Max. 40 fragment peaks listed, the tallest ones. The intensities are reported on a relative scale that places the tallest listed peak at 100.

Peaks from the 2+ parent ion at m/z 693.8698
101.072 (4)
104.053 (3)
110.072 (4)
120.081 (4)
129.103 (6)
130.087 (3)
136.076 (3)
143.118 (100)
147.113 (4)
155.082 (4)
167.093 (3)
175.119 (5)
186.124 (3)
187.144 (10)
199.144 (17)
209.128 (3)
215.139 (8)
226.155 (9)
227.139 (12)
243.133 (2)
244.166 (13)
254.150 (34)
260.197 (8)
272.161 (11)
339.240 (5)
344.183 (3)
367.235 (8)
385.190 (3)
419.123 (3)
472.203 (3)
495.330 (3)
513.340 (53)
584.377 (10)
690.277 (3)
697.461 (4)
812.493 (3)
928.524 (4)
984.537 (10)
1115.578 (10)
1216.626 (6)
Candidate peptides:
* [Carbamidomethyl]-ITMGDDLAPGVLK (highly likely)
PTMs: carbamidomethylation on the N-terminus
Theoretical neutral mass: 1385.7225 Da
Share of listed intensity explained: 74%
Cleavages seen: 9 of 12
Observed mass: 1385.725 Da
Labelled peaks:
101.072 (4) <?>
104.053 (3) <M immonium>
110.072 (4) <?>
120.081 (4) <?>
129.103 (6) <y1-H2O+>
130.087 (3) <y1-NH3+>
136.076 (3) <?>
143.118 (100) <a1+>
147.113 (4) <y1+>
155.082 (4) <int PG>
167.093 (3) <?>
175.119 (5) <?>
186.124 (3) <?>
187.144 (10) <?>
199.144 (17) <?>
209.128 (3) <?>
215.139 (8) <?>
226.155 (9) <?>
227.139 (12) <?>
243.133 (2) <?>
244.166 (13) <a2+>
254.150 (34) <b2-H2O+>
260.197 (8) <y2+>
272.161 (11) <b2+>
339.240 (5) <?>
344.183 (3) <?>
367.235 (8) <int PGVL>
385.190 (3) <b3-H2O+>
419.123 (3) <int MGDD>
472.203 (3) <?>
495.330 (3) <?>
513.340 (53) <y5+>
584.377 (10) <y6+>
690.277 (3) <b6+>
697.461 (4) <y7+>
812.493 (3) <y8+>
928.524 (4) <?>
984.537 (10) <y10+>
1115.578 (10) <y11+>
1216.626 (6) <y12+>

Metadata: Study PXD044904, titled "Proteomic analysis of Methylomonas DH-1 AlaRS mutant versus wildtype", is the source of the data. The analysed material came from Methylomonas sp. Sample conditions: strain: DH-1; material: cells; medium: nitrate mineral salts medium with 20% methane. The proteins had been digested by trypsin. For these measurements the instrument was Q Exactive Plus and fragmentation was done by HCD.